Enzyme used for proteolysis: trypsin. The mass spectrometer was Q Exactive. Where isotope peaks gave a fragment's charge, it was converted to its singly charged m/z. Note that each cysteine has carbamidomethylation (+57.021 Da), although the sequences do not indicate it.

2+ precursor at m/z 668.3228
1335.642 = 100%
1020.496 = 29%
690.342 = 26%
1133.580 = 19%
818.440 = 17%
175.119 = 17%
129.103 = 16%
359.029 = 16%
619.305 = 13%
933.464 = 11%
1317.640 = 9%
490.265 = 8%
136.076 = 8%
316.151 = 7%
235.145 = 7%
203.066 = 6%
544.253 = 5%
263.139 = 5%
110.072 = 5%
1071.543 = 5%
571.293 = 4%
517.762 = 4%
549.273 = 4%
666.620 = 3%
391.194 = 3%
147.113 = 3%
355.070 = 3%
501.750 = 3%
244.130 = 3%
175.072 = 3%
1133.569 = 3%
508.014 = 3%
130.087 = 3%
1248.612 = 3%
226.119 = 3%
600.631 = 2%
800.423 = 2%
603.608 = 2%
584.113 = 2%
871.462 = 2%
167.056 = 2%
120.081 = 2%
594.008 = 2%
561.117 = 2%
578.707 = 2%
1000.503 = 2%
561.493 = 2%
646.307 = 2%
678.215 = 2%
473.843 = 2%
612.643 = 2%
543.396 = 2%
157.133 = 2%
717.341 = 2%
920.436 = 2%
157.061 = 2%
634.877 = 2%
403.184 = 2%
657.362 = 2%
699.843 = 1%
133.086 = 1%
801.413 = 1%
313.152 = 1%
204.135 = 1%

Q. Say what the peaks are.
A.
175.119 y1+ +R
391.194 y3+ +TD
490.265 y4+ +V
619.305 y5+ +E
690.342 y6+ +A
818.440 y7+ +K
933.464 y8+ +D
1020.496 y9+ +S
1133.580 y10+ +L
1248.612 y11+ +D
203.066 b2+ +SD
316.151 b3+ +L
403.184 b4+ +S
646.307 b6+ +DK
717.341 b7+ +A
800.423 y7-H2O+
801.413 y7-NH3+
501.750 y9-H2O++
175.072 a2+
1335.642 parent+
244.130 int(DK)

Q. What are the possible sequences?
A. SDLSDKAEVTDR
Estimated probability: 99%
Alternative assignments: none found

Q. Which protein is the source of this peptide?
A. Intraflagellar transport protein 27 homolog (Tb927.3.5550, Q580S0), residues 122 to 133.

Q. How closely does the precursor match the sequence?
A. Referenced to the computed m/z of 668.3230, the error is -0.3 ppm.

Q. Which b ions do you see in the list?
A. b2, b3, b4, b6 and b7.